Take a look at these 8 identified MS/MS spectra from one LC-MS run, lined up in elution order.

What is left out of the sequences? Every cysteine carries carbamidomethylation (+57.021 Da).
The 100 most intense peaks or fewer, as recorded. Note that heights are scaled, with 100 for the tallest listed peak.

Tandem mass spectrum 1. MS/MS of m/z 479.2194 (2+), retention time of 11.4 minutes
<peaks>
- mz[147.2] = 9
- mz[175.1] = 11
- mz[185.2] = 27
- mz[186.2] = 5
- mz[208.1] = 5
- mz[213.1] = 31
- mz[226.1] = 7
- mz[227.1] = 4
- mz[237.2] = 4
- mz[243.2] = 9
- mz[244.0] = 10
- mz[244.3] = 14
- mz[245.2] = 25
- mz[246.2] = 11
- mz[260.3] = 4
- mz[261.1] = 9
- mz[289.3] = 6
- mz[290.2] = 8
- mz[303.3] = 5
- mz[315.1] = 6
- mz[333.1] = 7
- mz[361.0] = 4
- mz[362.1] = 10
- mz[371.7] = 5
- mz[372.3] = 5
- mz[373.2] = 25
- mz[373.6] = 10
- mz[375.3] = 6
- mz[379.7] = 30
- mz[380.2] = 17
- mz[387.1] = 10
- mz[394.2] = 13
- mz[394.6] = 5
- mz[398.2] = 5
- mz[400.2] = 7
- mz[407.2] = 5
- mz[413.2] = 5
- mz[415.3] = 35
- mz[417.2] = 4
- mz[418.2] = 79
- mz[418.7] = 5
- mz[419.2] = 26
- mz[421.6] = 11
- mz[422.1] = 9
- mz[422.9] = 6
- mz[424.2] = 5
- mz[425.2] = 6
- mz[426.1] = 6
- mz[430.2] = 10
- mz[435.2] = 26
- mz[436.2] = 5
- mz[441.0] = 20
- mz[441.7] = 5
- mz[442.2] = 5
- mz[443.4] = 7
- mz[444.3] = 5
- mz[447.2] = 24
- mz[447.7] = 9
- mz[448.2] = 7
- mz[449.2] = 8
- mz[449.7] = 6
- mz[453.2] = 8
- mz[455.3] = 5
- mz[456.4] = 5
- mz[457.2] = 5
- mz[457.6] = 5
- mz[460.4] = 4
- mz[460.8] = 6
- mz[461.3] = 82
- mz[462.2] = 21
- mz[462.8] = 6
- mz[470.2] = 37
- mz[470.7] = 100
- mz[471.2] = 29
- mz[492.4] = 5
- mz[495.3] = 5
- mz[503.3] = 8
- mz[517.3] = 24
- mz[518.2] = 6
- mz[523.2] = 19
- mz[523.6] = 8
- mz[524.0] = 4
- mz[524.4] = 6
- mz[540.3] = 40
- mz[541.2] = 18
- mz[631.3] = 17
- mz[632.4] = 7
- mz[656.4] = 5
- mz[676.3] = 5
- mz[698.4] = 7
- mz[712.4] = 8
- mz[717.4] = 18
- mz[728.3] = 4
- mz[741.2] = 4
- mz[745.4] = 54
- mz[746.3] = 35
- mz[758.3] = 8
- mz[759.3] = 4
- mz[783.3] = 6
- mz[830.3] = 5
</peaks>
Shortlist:
* DPNNVGADR (prob. 0.99)
Mods: none
Calculated monoisotopic mass: 956.4312 Da
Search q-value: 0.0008
Protein's organism: Prymnesium parvum
Annotation:
175.1: y1 +R
290.2: y2 +D
418.2: y4 +GA
517.3: y5 +V
631.3: y6 +N
745.4: y7 +N
373.2: y7++
213.1: b2 +DP
441.0: b4 +NN
540.3: b5 +V
783.3: b8 +GAD
400.2: y4-H2O
728.3: y7-NH3
424.2: b4-NH3
523.2: b5-NH3
470.7: parent-H2O++
518.2: y5 isotope
541.2: b5 isotope
632.4: y6 isotope

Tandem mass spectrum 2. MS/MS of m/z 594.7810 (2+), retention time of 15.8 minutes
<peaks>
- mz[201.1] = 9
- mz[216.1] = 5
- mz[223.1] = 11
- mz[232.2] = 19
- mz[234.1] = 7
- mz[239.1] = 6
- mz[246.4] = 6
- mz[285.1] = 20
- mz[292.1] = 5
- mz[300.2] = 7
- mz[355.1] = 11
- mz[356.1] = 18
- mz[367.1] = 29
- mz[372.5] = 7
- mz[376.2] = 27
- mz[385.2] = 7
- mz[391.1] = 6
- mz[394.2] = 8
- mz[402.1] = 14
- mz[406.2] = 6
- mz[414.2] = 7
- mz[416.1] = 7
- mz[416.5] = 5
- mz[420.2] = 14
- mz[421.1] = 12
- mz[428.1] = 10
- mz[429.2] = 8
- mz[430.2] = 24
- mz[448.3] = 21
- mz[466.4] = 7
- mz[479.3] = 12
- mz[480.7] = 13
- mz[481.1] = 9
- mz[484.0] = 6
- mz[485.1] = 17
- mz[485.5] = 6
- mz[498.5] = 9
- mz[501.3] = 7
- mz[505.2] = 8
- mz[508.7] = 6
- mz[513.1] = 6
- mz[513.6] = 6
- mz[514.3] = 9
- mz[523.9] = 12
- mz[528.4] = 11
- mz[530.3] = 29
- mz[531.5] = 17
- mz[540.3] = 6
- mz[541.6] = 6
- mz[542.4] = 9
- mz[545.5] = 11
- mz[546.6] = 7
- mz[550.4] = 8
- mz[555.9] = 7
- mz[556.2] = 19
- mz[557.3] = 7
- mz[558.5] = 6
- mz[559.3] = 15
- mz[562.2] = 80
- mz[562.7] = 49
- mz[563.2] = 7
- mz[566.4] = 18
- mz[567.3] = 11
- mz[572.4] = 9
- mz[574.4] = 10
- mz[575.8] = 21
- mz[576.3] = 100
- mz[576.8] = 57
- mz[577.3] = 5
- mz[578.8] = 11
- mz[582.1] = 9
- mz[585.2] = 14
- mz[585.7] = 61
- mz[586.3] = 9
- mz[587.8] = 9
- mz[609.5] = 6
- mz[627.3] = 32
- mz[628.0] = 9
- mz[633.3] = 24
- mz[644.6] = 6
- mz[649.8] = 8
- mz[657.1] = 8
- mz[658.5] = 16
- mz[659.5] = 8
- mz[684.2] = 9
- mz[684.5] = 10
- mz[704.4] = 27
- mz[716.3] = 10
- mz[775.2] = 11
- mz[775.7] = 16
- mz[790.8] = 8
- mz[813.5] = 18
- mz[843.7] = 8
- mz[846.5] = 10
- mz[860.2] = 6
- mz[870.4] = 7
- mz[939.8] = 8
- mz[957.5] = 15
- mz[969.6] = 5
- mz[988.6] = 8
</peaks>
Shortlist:
* AAAEAAAAGEGSGR (prob. 0.99)
Mods: none
Calculated monoisotopic mass: 1187.5531 Da
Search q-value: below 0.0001
Protein's organism: Prymnesium parvum
Annotation:
232.2: y2 +GR
376.2: y4 +GS
505.2: y5 +E
562.2: y6 +G
633.3: y7 +A
704.4: y8 +A
846.5: y10 +AA
523.9: y12++ +AE
559.3: y13++ +A
414.2: b5
485.1: b6 +A
556.2: b7 +A
627.3: b8 +A
684.5: b9 +G
813.5: b10 +E
870.4: b11 +G
957.5: b12 +S
585.7: parent-H2O++
557.3: b7 isotope

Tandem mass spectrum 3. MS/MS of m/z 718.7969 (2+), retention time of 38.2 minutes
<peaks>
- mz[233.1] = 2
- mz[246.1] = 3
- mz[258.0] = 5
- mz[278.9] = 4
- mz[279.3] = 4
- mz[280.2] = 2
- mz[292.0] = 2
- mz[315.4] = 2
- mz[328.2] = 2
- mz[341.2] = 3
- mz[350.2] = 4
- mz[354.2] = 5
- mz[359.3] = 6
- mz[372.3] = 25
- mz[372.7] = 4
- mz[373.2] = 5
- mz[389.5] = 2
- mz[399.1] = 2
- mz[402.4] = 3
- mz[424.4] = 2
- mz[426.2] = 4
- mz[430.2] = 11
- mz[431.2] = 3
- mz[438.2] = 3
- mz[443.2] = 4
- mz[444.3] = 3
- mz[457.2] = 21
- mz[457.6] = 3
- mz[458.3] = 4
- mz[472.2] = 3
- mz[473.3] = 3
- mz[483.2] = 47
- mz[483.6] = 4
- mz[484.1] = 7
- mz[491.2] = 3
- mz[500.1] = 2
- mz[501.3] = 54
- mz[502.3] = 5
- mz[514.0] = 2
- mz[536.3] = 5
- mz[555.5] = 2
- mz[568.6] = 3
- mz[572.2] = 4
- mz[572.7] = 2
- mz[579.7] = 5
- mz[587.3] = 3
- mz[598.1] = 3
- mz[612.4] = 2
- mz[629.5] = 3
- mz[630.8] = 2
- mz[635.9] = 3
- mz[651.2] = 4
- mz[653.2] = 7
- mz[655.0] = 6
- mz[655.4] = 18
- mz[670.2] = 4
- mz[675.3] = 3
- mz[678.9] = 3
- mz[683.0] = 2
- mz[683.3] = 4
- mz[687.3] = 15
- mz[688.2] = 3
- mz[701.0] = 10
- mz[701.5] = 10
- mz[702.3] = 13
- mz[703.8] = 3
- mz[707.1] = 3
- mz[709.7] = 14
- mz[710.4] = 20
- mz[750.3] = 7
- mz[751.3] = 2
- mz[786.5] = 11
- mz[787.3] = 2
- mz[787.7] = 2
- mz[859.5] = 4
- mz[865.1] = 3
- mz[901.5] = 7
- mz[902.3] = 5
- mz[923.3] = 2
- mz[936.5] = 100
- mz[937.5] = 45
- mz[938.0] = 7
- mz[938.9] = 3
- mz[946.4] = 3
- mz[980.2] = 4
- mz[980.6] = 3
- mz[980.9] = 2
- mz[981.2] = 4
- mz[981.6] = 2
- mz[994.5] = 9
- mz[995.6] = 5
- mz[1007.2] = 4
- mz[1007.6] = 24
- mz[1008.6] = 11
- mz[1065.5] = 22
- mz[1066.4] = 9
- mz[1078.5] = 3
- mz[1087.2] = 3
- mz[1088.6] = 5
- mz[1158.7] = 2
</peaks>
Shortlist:
* YDAGEDVDDPNAR (prob. 0.90)
Mods: none
Calculated monoisotopic mass: 1435.5852 Da
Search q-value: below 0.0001
Annotation:
457.2: y4
572.2: y5 +D
687.3: y6 +D
786.5: y7 +V
901.5: y8 +D
350.2: b3 +YDA
536.3: b5 +GE
651.2: b6 +D
750.3: b7 +V
709.7: parent-H2O++
688.2: y6 isotope
751.3: b7 isotope

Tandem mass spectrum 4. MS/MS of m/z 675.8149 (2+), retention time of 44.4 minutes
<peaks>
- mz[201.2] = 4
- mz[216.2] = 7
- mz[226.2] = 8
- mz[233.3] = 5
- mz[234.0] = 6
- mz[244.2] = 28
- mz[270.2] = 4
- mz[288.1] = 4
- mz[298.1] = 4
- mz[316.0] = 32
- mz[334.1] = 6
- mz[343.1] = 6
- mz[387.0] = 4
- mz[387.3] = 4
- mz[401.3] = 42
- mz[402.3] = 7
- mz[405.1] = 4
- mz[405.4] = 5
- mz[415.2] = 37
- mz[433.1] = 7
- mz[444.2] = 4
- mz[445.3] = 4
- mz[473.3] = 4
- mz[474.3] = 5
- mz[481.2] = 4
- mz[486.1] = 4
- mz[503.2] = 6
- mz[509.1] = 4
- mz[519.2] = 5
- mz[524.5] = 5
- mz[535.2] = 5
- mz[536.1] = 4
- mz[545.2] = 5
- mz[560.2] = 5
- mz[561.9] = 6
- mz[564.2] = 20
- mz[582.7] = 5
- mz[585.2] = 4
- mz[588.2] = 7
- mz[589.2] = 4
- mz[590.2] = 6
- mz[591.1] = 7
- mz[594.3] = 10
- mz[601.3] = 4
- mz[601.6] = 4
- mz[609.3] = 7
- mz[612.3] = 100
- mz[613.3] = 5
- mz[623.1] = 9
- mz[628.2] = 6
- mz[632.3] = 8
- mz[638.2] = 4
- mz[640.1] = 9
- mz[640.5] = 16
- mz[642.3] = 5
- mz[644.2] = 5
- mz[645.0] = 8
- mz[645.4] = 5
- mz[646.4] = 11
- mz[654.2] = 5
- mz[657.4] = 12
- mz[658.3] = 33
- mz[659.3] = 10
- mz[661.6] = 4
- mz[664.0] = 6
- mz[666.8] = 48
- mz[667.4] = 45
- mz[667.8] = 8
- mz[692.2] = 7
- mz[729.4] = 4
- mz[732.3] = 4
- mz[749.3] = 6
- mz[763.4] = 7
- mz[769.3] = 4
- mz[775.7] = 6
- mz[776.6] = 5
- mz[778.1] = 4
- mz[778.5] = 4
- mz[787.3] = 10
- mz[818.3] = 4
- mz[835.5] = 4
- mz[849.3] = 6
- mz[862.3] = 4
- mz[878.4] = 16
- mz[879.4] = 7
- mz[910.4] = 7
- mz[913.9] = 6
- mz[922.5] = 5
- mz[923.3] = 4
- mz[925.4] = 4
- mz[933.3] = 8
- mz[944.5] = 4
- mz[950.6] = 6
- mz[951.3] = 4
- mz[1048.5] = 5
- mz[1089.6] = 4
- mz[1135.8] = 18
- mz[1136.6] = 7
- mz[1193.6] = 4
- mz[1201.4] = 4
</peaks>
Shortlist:
* NTSGLDAQYPER (prob. 0.99)
Mods: none
Calculated monoisotopic mass: 1349.6212 Da
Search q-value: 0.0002
Protein's organism: Prymnesium parvum
Annotation:
401.3: y3 +PER
564.2: y4 +Y
763.4: y6 +AQ
878.4: y7 +D
1048.5: y9 +GL
216.2: b2 +NT
473.3: b5 +SGL
659.3: b7 +DA
787.3: b8 +Q
950.6: b9 +Y
343.1: b4-NH3
642.3: b7-NH3
769.3: b8-H2O
445.3: a5
922.5: a9
666.8: parent-H2O++
402.3: y3 isotope
879.4: y7 isotope

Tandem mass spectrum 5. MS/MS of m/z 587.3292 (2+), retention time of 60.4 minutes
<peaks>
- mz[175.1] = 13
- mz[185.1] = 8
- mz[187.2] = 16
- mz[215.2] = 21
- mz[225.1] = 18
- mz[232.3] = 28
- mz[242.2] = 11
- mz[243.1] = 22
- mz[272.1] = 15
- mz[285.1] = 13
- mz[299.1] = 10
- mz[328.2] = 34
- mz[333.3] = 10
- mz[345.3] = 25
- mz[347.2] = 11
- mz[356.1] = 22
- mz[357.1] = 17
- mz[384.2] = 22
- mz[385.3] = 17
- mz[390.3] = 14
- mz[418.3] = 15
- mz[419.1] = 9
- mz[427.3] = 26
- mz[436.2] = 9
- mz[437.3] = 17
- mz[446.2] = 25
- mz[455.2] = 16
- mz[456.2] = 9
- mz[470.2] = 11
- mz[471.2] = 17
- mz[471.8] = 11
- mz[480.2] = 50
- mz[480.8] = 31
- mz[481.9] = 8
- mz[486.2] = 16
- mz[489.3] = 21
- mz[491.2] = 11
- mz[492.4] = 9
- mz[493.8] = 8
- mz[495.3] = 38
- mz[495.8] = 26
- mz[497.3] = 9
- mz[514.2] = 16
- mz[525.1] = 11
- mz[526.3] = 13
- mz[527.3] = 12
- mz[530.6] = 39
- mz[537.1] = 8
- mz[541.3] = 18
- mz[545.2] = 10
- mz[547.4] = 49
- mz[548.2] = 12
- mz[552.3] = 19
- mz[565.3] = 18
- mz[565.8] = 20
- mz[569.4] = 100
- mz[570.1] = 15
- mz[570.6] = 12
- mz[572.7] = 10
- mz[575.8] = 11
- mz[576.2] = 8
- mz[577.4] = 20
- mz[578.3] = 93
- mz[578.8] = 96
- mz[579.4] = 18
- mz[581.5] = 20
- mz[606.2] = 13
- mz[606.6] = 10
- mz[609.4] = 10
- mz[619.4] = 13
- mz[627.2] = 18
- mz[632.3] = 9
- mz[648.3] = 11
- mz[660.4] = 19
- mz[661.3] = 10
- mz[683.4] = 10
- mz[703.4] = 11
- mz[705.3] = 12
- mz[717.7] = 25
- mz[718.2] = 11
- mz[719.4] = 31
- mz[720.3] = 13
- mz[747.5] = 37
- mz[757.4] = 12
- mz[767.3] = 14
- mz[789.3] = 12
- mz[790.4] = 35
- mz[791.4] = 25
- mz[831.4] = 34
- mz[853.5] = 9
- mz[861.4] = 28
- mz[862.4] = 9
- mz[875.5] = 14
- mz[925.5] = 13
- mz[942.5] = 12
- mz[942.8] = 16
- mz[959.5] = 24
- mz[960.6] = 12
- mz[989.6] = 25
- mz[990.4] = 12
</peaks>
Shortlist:
* AINQSLTTLGR (prob. 0.99)
Mods: none
Calculated monoisotopic mass: 1172.6513 Da
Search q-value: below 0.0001
Protein's organism: Prymnesium parvum
Annotation:
175.1: y1 +R
232.3: y2 +G
345.3: y3 +L
446.2: y4 +T
547.4: y5 +T
660.4: y6 +L
747.5: y7 +S
875.5: y8 +Q
989.6: y9 +N
495.3: y9++
427.3: b4
215.2: y2-NH3
497.3: b5-NH3
609.4: b6-H2O
578.8: parent-H2O++
548.2: y5 isotope
661.3: y6 isotope

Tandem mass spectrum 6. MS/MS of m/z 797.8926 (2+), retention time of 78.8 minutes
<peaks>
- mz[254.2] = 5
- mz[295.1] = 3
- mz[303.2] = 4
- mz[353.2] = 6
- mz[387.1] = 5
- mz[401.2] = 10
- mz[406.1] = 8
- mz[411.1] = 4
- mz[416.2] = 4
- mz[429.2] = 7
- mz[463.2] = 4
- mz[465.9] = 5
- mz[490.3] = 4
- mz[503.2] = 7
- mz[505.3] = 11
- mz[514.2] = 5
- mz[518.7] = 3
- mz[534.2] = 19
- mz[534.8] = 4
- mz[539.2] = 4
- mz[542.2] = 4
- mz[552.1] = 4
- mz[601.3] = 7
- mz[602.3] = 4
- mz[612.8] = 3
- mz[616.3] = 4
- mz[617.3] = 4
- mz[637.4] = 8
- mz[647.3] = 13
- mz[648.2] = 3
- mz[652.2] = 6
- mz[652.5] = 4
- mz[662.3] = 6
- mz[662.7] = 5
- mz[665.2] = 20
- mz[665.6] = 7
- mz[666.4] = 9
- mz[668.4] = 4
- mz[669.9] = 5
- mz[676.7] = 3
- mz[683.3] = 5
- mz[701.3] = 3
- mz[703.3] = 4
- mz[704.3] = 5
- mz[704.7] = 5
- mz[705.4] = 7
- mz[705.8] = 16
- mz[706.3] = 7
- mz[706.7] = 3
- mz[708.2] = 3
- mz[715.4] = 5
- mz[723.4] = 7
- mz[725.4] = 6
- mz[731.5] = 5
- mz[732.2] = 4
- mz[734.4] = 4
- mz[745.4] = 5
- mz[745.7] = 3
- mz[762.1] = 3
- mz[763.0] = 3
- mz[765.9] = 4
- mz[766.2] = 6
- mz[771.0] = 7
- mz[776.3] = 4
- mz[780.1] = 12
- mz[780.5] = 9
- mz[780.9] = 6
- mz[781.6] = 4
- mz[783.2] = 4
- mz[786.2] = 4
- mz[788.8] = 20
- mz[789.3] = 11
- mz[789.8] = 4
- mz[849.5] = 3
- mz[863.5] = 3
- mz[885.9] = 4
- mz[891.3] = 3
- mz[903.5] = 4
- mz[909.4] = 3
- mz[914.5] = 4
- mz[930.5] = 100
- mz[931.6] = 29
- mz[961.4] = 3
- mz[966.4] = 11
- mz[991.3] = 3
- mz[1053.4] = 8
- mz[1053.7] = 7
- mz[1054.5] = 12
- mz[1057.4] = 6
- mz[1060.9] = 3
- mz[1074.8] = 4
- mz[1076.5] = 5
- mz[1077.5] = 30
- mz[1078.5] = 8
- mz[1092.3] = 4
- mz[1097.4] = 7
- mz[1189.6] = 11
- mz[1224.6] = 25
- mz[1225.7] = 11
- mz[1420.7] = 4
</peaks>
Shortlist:
* ALSVFM(+15.99)PESNSLQR (prob. 0.99)
Mods: oxidation on M6
Calculated monoisotopic mass: 1593.7821 Da
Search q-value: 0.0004
Protein's organism: Prymnesium parvum
Annotation:
303.2: y2 +QR
416.2: y3 +L
503.2: y4 +S
617.3: y5 +N
704.3: y6 +S
930.5: y8 +PE
1077.5: y9 +M(+15.99)
1224.6: y10 +F
705.8: y12++ +SV
665.2: b6
891.3: b8 +PE
1420.7: b13
254.2: b3-H2O
353.2: b4-H2O
647.3: b6-H2O
490.3: a5
637.4: a6
788.8: parent-H2O++
648.2: b6-H2O isotope
931.6: y8 isotope
1078.5: y9 isotope
1225.7: y10 isotope

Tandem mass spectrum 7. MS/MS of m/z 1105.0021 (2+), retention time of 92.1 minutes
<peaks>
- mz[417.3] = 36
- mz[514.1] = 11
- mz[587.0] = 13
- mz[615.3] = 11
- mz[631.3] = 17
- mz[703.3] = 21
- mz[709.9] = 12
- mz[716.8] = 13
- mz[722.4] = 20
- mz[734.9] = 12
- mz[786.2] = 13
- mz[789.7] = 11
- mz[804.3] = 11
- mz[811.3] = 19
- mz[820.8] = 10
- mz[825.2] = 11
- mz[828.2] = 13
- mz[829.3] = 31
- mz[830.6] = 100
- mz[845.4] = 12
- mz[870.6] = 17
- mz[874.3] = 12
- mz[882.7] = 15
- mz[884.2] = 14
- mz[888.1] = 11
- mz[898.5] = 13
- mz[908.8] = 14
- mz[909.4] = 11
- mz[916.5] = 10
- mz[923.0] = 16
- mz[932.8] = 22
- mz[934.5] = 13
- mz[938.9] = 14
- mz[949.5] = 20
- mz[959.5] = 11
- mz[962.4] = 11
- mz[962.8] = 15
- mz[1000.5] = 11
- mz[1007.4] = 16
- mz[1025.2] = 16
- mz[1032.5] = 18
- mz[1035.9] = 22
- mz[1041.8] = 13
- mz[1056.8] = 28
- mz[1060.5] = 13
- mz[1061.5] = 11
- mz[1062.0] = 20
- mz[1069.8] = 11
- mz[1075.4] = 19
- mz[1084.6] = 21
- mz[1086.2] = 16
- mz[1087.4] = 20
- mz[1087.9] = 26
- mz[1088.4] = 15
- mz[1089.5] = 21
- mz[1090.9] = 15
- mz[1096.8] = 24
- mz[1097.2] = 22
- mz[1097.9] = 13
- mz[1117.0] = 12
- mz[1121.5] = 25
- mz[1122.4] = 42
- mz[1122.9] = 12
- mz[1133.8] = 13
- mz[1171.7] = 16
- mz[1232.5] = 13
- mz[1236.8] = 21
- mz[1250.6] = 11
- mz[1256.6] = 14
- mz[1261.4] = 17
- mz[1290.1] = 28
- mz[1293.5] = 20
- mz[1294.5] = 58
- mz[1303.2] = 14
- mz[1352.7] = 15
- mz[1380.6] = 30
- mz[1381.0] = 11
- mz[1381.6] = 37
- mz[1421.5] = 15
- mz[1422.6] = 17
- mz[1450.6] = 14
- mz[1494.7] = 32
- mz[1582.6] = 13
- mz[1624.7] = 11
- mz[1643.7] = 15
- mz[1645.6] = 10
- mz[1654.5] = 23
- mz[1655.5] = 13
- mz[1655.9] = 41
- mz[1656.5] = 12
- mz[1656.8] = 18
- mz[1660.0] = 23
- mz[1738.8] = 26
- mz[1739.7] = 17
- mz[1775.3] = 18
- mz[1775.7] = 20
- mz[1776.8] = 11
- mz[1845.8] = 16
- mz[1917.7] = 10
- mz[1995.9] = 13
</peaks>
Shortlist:
* LTAWDEISGDGDCGTTLAAGAK (prob. 0.99)
Mods: only the fixed ones
Calculated monoisotopic mass: 2208.0005 Da
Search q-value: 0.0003
Protein's organism: Prymnesium parvum
Annotation:
417.3: y5
631.3: y7 +TL
949.5: y10 +CGT
1121.5: y12 +GD
1293.5: y14 +GD
1380.6: y15 +S
962.4: y19++
829.3: b7
916.5: b8 +S
811.3: b7-H2O
898.5: b8-H2O
1845.8: b18-H2O
1060.5: a10

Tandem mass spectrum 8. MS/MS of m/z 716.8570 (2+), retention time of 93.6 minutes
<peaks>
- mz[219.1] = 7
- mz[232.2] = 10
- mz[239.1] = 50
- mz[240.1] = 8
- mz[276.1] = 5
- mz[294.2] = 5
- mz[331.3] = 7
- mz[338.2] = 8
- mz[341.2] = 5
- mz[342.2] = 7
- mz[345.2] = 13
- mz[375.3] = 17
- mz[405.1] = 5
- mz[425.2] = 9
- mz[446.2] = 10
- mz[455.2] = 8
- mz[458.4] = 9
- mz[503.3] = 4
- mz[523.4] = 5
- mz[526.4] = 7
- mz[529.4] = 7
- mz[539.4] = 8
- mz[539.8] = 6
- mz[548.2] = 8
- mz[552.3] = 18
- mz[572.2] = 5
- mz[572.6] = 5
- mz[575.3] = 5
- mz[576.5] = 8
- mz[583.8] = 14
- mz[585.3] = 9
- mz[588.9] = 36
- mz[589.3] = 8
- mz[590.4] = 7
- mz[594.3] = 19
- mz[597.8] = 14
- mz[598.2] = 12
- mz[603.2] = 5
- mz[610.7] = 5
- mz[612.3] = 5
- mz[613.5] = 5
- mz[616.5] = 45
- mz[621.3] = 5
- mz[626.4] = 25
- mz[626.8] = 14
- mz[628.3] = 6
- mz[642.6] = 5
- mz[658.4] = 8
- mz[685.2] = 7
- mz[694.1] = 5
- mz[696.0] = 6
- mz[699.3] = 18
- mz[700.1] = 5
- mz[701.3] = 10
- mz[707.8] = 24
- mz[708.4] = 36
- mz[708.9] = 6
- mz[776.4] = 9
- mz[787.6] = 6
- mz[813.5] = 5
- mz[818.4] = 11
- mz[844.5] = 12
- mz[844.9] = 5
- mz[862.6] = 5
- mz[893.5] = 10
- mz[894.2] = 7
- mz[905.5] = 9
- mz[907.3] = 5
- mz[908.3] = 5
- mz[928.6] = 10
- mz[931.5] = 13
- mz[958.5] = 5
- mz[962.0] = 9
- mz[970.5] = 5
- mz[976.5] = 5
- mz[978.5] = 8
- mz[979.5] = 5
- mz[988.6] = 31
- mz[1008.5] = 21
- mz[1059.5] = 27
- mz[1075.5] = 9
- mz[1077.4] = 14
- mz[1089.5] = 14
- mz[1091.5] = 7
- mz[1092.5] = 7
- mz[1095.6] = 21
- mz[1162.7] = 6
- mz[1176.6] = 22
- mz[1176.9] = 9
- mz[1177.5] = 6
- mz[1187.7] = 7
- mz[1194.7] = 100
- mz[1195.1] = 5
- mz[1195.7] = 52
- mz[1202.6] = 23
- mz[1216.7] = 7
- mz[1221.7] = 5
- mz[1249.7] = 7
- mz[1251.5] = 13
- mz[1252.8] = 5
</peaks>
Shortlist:
* LVELAMHVDSVGY (prob. 0.99)
Mods: none
Calculated monoisotopic mass: 1431.7068 Da
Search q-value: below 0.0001
Protein's organism: Prymnesium parvum
Annotation:
239.1: y2 +GY
338.2: y3 +V
425.2: y4 +S
776.4: y7 +HVD
907.3: y8 +M
978.5: y9 +A
1091.5: y10 +L
610.7: y11++ +E
342.2: b3 +LVE
455.2: b4 +L
526.4: b5 +A
893.5: b8 +MHV
1008.5: b9 +D
1095.6: b10 +S
1194.7: b11 +V
1251.5: b12 +G
626.4: b12++
621.3: y6-H2O
1176.6: b11-H2O
588.9: b11-H2O++
707.8: parent-H2O++
979.5: y9 isotope

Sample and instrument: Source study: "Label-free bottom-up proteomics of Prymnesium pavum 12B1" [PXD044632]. The biological material was derived from Prymnesium parvum. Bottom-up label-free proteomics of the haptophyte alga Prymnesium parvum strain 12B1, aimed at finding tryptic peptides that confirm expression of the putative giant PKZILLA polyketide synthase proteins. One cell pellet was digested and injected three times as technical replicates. Lyophilized cells lysed in urea/SDS buffer, sonicated, reduced (DTT), alkylated (IAA), trypsin digested; nanoLC C18 (150 mm) 183-min gradient, Orbitrap Fusion positive mode, data-dependent HCD with ion-trap MS2. Sample details: strain: 12B1; material: lyophilized cell pellet; extract: tryptic peptides (urea/SDS lysate). Proteins were proteolysed with trypsin. The measurements used Orbitrap Fusion as the mass spectrometer and CID for fragmentation. Low-resolution MS/MS; allow 0.5 m/z on fragment masses.